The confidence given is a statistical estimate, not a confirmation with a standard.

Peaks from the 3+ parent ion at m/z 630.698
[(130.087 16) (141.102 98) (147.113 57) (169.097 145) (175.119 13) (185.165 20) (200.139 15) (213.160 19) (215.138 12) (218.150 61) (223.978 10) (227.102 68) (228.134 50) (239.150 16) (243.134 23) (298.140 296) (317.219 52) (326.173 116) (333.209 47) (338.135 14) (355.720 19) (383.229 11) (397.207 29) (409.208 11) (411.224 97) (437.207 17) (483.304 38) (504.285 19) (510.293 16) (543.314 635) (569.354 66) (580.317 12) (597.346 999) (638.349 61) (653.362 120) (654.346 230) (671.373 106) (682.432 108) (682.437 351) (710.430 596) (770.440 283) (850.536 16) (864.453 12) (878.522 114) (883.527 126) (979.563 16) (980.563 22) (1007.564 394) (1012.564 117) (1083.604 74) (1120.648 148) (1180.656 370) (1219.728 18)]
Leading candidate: VRINNIPAELVQPEVAK
Match confidence: 99%
Close rivals: -
Mods: none
Calculated monoisotopic mass: 1889.0734 Da
Bonds covered: 12 of 16
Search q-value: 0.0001
Protein match: 30S ribosomal protein S9 (rps9p, A0A060HLY8)
Position in protein: 36-52
Residues the ladder does not order: V1-N4, P13-E14
Assignments:
[(130.087 16) [y1-NH3] (141.102 98) [internal-PA-CO] (147.113 57) [y1] (169.097 145) [internal-PA] (175.119 13) [none] (185.165 20) [internal-LV-CO] (200.139 15) [y2-H2O] (213.160 19) [internal-LV] (215.138 12) [internal-EL-CO] (218.150 61) [y2] (223.978 10) [none] (227.102 68) [internal-PE] (228.134 50) [internal-IN] (239.150 16) [b2-NH3] (243.134 23) [internal-EL] (298.140 296) [internal-PAE] (317.219 52) [y3] (326.173 116) [internal-PEV] (333.209 47) [none] (338.135 14) [none] (355.720 19) [b6++] (383.229 11) [none] (397.207 29) [internal-PEVA] (409.208 11) [none] (411.224 97) [internal-IPAE] (437.207 17) [none] (483.304 38) [b4] (504.285 19) [b9++] (510.293 16) [internal-PAELV] (543.314 635) [y5] (569.354 66) [a5] (580.317 12) [b5-NH3] (597.346 999) [b5] (638.349 61) [internal-PAELVQ] (653.362 120) [y6-H2O] (654.346 230) [y6-NH3] (671.373 106) [y6] (682.432 108) [none] (682.437 351) [a6] (710.430 596) [b6] (770.440 283) [y7] (850.536 16) [none] (864.453 12) [none] (878.522 114) [b8] (883.527 126) [y8] (979.563 16) [a9] (980.563 22) [none] (1007.564 394) [b9] (1012.564 117) [y9] (1083.604 74) [y10] (1120.648 148) [b10] (1180.656 370) [y11] (1219.728 18) [none]]

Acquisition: Source organism: Nitrososphaera viennensis EN76. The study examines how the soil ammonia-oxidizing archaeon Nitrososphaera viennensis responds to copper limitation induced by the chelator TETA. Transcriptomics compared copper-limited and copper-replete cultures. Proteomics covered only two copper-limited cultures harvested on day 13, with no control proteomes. The sample: strain: EN76; material: cells; treatment: copper limitation (TETA chelator); time: 13 days; extract: TRIzol protein extract. The peptides result from digestion with trypsin. Instrument for these spectra: Q Exactive Plus. Multiply charged fragments may be listed at their singly charged m/z, since the data were charge-deconvoluted.